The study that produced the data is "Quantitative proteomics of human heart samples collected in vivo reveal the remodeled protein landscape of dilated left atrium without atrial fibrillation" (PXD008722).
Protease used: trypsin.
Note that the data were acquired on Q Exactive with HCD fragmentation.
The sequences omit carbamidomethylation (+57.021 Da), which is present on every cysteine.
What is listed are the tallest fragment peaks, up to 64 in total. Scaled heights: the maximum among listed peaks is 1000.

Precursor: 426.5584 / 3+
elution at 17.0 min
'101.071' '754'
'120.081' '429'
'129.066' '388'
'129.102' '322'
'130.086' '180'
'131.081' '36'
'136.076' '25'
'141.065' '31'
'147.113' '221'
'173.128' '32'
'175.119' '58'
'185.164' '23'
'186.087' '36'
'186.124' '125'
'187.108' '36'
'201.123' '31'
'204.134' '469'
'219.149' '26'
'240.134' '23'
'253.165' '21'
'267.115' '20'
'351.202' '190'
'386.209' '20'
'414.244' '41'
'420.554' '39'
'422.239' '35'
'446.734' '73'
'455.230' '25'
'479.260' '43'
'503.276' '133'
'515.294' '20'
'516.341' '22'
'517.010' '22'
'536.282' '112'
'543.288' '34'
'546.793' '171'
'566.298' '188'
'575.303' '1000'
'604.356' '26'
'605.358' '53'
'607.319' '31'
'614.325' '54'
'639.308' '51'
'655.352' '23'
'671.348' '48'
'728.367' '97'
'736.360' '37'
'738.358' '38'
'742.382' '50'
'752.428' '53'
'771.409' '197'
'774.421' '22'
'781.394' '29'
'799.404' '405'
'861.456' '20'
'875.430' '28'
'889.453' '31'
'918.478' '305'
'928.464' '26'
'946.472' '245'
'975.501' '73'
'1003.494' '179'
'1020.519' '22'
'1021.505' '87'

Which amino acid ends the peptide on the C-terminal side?
K (lysine).

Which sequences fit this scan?
GAGSIREAGGAFGK
ID confidence: 99%

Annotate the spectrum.
101.071 [a2] | 120.081 [imm. F] | 129.066 [b2] | 129.102 [y1-H2O] | 130.086 [y1-NH3] | 147.113 [y1] | 173.128 [internal SI-CO] | 186.087 [b3] | 186.124 [y2-H2O] | 187.108 [y2-NH3] | 201.123 [internal SI] | 204.134 [y2] | 240.134 [y5^2+] | 351.202 [y3] | 414.244 [internal GSIR] | 420.554 [p-H2O^3+] | 422.239 [y4] | 446.734 [y9^2+] | 455.230 [b11-H2O^2+] | 479.260 [y5] | 503.276 [y10^2+] | 536.282 [y6] | 546.793 [y11^2+] | 566.298 [y12-H2O^2+] | 575.303 [y12^2+] | 607.319 [y7] | 671.348 [b7] | 736.360 [y8] | 742.382 [b8] | 771.409 [a9] | 781.394 [b9-H2O] | 799.404 [b9] | 875.430 [y9-NH3]

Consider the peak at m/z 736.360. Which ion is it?
You are looking at y8 at m/z 736.360, which corresponds to the last 8 residues (EAGGAFGK), charge 1+.

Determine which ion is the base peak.
Peak m/z 575.303 -> y12^2+: the last 12 residues (GSIREAGGAFGK), charge 2+.